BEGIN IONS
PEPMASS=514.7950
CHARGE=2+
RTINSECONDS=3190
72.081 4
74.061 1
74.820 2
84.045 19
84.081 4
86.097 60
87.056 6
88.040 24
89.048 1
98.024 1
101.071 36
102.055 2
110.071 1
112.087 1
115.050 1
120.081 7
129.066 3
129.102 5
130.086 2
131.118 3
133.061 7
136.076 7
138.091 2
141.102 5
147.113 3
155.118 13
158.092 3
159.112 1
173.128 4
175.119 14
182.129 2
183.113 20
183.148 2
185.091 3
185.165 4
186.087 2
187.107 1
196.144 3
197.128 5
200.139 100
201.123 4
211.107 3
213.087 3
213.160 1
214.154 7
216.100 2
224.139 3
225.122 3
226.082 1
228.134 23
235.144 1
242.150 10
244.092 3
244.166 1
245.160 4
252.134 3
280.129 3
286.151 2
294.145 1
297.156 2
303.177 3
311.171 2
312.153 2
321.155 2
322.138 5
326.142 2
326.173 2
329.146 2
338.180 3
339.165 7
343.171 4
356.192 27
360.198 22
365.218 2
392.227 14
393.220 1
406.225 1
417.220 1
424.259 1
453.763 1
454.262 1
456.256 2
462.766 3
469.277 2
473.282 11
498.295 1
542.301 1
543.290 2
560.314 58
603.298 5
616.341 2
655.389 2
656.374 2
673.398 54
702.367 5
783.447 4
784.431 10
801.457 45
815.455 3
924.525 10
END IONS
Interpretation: NLQISLGQR
ID confidence: very strong, 99%
Other contenders: none found
Elemental formula: C43H77N15O14
Precursor mass error: -1.9 ppm
Bonds covered: 7 of 8
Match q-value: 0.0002
Source protein: Endopeptidase PepO (pepO, D8DYM9)
Location: 373-381
Species: Segatella baroniae
Order not shown by the fragments: N1-L2
Labelled peaks:
175.119,y1
303.177,y2
360.198,y3
473.282,y4
560.314,y5
673.398,y6
801.457,y7
228.134,b2
356.192,b3
469.277,b4
158.092,y1-NH3
286.151,y2-NH3
343.171,y3-NH3
456.256,y4-NH3
542.301,y5-H2O
543.290,y5-NH3
655.389,y6-H2O
656.374,y6-NH3
783.447,y7-H2O
784.431,y7-NH3
392.227,y7-H2O++
211.107,b2-NH3
338.180,b3-H2O
339.165,b3-NH3
87.056,a1
200.139,a2
173.128,internal-IS-CO
183.113,internal-IS-H2O
186.087,internal-GQ
201.123,internal-IS
214.154,internal-LQ-CO
242.150,internal-LQ
84.045,imm. Q-NH3
86.097,imm. L/I
101.071,imm. Q
112.087,imm. R-NH3
Likely interfering peptide: DPIVWNAGR, charge 2, m/z 514.27; its peaks: b2 213.087, b3 326.173, y4 417.220, y5 603.298, y6 702.367, y7 815.455

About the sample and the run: Taxon: Segatella baroniae B14. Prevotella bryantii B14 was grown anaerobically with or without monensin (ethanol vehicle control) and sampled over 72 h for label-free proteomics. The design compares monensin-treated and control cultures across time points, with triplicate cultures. The protease here was trypsin. Mass spectrometer: Q Exactive HF. Fragmentation method: HCD.